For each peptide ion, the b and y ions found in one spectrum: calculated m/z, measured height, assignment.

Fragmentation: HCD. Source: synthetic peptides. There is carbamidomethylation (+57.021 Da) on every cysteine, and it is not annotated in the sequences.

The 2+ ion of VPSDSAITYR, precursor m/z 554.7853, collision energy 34
175.119	33	y1
197.128	15	b2
338.182	14	y2
399.187	3	b4
439.230	11	y3
505.251	55	y9++
552.314	16	y4
623.351	12	y5
710.383	29	y6
825.410	37	y7
912.442	100	y8
1009.495	22	y9

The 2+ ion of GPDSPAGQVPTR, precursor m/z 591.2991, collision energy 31
155.081	4	b2
175.119	17	y1
270.108	3	b3
454.193	23	b5
525.230	51	b6
582.252	45	b7
600.346	16	y5
657.368	100	y6
728.405	19	y7
1007.479	1	b11

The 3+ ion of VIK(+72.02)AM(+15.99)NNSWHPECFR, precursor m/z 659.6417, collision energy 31
175.119	100	y1
213.160	47	b2
322.187	8	y2
354.660	5	y5++
413.276	19	b3
423.190	3	y6++
430.221	7	b7++
559.745	5	y8++
616.767	9	y9++

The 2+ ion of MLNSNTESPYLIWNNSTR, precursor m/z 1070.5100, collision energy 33
175.119	20	y1
245.132	21	b2
359.175	10	b3
363.199	8	y3
477.242	5	y4
591.284	27	y5
777.364	93	y6
890.448	48	y7
1003.532	21	y8
1166.595	7	y9
1263.648	100	y10
1350.680	55	y11
1479.723	28	y12
1580.770	18	y13

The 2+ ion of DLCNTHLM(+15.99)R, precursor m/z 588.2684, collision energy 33
175.119	100	y1
229.118	70	b2
286.652	6	y4++
322.154	42	y2
337.176	6	y5++
435.238	52	y3
572.297	79	y4
673.345	56	y5
787.388	96	y6
854.383	11	b7

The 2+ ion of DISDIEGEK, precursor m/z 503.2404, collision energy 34
147.113	87	y1
229.118	27	b2
276.155	14	y2
288.155	3	y5++
316.150	14	b3
333.177	29	y3
462.219	17	y4
575.304	24	y5
690.330	10	y6
777.362	100	y7

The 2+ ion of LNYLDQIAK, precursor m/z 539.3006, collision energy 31
147.113	41	y1
218.150	34	y2
228.134	100	b2
230.150	2	y4++
331.234	20	y3
344.205	1	y6++
391.198	16	b3
425.737	4	y7++
482.759	20	y8++
574.320	54	y5
619.309	1	b5
687.404	44	y6
850.467	58	y7
860.451	6	b7
964.510	23	y8

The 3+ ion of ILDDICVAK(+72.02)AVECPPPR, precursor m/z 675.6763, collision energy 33
175.119	30	y1
185.116	2	y3++
227.175	13	b2
233.642	19	y4++
272.172	14	y2
342.202	5	b3
369.224	22	y3
457.229	15	b4
466.277	100	y4
570.313	7	b5
648.342	27	y11++
1295.678	3	y11